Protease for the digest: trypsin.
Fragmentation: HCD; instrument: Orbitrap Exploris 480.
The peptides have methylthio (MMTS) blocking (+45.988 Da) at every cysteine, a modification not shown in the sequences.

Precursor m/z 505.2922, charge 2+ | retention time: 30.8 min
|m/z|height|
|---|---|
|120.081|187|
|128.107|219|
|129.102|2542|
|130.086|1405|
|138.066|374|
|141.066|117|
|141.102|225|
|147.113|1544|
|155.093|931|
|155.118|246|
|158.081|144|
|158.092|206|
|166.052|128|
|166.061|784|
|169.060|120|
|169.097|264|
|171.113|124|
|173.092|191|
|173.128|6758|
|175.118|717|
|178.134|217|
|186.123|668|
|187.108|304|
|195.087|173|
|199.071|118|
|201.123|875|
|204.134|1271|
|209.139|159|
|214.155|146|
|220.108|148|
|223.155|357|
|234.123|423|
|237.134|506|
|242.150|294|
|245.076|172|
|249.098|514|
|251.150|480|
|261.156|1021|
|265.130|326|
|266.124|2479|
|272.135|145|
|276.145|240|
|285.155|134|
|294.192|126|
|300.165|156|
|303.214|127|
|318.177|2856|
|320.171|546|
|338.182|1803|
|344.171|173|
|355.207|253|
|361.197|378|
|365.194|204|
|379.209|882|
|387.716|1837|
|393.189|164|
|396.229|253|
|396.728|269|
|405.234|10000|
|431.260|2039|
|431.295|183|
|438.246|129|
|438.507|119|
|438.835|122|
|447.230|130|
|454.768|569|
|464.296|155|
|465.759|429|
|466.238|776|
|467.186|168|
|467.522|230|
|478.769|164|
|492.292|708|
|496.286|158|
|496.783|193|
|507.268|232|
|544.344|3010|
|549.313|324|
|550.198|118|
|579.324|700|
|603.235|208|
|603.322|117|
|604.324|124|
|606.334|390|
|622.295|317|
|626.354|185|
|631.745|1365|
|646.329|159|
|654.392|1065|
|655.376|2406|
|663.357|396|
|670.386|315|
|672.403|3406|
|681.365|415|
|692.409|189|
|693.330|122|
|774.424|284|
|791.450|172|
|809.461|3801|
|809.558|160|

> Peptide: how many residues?
Number of residues: 10.

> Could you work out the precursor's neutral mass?
1008.570 Da, from (m/z − 1.00728) × 2.

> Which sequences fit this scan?
TVHQLLGGGK (prob. 0.99)

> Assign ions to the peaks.
y8++ (405.234) | a2 (173.128) | y8 (809.461) | y7 (672.403) | y6 (544.344) | y4 (318.177) | y1-H2O (129.102) | internal HQ (266.124) | y7-NH3 (655.376) | y5 (431.260) | b3 (338.182) | y1 (147.113) | y1-NH3 (130.086) | y2 (204.134) | y3 (261.156) | internal HQL (379.209) | b2 (201.123) | b4 (466.238) | internal HQLL (492.292) | b5 (579.324) | y2-H2O (186.123) | y9++ (454.768) | b3-H2O (320.171) | internal VH (237.134) | y2-NH3 (187.108) | internal QL (242.150) | internal VHQ (365.194) | precursor-NH3++ (496.783) | b6 (692.409) | internal VH-CO (209.139) | precursor-H2O++ (496.286) | y4-H2O (300.165) | internal QL-CO (214.155) | internal LGGG (285.155) | a4 (438.246) | internal LG (171.113)

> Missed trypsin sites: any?
No site was missed.

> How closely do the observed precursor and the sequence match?
The calculated value is m/z 505.2931, and the resulting error is -1.8 ppm.